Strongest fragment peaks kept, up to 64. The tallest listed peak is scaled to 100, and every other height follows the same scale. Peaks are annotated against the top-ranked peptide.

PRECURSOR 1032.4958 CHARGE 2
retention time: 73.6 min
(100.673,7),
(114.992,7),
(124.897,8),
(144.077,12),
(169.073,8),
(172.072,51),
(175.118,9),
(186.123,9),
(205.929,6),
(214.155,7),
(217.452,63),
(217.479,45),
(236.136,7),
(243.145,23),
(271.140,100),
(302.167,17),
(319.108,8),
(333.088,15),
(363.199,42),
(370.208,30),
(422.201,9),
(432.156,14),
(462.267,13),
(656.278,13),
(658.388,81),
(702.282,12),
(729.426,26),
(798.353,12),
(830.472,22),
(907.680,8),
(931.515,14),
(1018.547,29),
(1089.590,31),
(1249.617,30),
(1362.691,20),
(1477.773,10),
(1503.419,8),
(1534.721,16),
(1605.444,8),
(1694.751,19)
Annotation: y1 at 175.12, y3 at 363.20, y4 at 462.27, y6 at 658.39, y7 at 729.43, y8 at 830.47, y9 at 931.52, y10 at 1018.55, y11 at 1089.59, y12 at 1249.62, y13 at 1362.69, b2 at 172.07, b3 at 271.14, b4 at 370.21, b7 at 702.28, a2 at 144.08, a3 at 243.15, int. C(+57.02)AS at 319.11, int. C(+57.02)GD at 333.09, int. VC(+57.02)GD at 432.16
Likeliest peptide: (+57.02)-GGVVC(+57.02)GDLC(+57.02)ASTTAPVVSTR - 0.75; or something else - 0.25
Precursor neutral mass: 2062.977 Da

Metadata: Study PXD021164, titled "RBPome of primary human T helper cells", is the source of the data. The sample derives from Homo sapiens. Recorded for this sample: material: CD4+ T helper cells (TH0 culture); treatment: no UV crosslinking; extract: oligo-dT RNA interactome capture eluate, RNase treated. Enzyme: trypsin. Spectra were recorded on Q Exactive HF using HCD fragmentation.